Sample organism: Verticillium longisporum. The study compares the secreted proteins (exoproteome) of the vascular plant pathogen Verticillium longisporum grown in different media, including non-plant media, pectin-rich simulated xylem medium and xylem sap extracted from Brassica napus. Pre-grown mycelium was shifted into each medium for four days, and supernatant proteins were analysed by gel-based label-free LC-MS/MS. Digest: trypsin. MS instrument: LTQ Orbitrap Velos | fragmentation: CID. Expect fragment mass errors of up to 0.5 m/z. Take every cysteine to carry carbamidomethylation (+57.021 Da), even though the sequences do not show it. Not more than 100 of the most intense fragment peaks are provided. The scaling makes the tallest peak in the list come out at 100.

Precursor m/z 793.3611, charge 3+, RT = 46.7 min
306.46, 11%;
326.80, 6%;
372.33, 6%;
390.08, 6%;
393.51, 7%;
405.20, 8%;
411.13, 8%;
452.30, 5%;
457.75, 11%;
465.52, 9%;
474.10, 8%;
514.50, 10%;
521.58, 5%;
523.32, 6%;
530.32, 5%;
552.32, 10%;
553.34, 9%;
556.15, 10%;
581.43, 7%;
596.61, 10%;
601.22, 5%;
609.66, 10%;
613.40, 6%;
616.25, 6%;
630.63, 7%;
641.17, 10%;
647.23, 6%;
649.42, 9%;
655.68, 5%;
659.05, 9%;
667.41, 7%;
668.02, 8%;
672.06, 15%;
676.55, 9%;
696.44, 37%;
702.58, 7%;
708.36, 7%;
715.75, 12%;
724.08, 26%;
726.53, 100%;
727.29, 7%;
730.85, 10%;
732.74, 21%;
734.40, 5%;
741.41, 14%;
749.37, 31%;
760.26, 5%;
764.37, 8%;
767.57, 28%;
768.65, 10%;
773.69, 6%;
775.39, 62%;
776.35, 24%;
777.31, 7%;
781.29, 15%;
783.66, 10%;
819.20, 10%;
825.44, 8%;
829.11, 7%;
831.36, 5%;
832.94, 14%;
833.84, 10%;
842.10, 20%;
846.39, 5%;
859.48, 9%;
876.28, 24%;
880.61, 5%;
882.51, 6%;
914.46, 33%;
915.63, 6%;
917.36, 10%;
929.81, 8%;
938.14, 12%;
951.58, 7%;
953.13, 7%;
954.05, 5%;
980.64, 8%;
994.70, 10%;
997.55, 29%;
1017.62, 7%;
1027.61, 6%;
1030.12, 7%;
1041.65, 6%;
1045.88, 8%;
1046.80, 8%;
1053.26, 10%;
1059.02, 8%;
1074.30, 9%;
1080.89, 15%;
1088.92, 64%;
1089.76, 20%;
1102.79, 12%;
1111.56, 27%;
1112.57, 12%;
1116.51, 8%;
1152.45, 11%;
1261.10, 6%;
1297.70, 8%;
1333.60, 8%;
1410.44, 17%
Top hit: SNPNDVNGDKFYLFADEYGGR 99%
Elemental formula: C105H148N28O36 | Error: +0.2 ppm | Explained intensity: 36% | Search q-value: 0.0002 | Observed mass: 2377.061 Da | Stretches of unproven order: S1-N2, P3-N7, G8-K10, F11-Y12
Interpreted peaks:
726.53 → y19+++
1088.92 → y19++
696.44 → y6
914.46 → y8
749.37 → y7-H2O
767.57 → y7
724.08 → b13-H2O++
842.10 → b15++
741.41 → b7
832.94 → b15-H2O++
1102.79 → b20++
514.50 → y9++
768.65 → y7 M+1
1074.30 → b19++
676.55 → b12++
1045.88 → b18++
581.43 → y5
915.63 → y8 M+1
1027.61 → y9
1041.65 → b10
452.30 → y4